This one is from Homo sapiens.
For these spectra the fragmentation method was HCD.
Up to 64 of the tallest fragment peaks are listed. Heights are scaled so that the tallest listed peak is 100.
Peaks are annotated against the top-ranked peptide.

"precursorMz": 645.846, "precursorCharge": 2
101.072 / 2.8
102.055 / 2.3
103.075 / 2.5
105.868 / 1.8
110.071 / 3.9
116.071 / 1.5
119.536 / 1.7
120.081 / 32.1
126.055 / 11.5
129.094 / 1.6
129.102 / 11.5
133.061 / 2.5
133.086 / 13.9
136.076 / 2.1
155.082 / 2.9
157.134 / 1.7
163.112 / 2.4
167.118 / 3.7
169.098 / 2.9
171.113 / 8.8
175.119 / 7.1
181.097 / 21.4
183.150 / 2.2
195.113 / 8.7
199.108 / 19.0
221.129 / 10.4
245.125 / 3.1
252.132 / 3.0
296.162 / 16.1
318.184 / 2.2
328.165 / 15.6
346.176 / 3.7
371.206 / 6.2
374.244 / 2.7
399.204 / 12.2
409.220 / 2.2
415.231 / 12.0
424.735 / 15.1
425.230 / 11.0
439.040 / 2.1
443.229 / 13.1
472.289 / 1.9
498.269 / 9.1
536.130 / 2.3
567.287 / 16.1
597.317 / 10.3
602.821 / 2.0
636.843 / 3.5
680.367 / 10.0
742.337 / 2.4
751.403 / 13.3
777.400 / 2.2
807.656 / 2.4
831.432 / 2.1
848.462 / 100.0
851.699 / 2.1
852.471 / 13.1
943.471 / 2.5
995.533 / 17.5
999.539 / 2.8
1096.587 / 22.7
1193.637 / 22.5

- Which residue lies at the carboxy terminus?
  Arginine, written R.

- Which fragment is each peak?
  120.081 is immonium F, 167.118 is a(2), 169.098 is internal PA, 171.113 is internal LG, 175.119 is y(1), 181.097 is internal PT-H2O, 195.113 is b(2), 199.108 is internal PT, 245.125 is y(2)-NH3, 296.162 is b(3), 328.165 is internal PTF-H2O, 346.176 is internal PTF, 409.220 is y(3), 415.231 is a(4), 424.735 is y(8)(2+), 443.229 is b(4), 498.269 is y(9)(2+), 567.287 is y(5), 597.317 is y(11)(2+), 636.843 is parent-H2O(2+), 680.367 is y(6), 751.403 is y(7), 831.432 is y(8)-NH3, 848.462 is y(8), 995.533 is y(9), 1096.587 is y(10), 1193.637 is y(11)

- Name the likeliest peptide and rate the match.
  PPTFPALGTFSR [very high, 99%]

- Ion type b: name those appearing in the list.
  b2, b3 and b4.

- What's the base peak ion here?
  m/z 848.462 represents y(8), namely the last 8 residues (PALGTFSR), charge 1+.

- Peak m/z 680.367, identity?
  The signal at m/z 680.367 is annotated y(6): the last 6 residues (LGTFSR), charge 1+.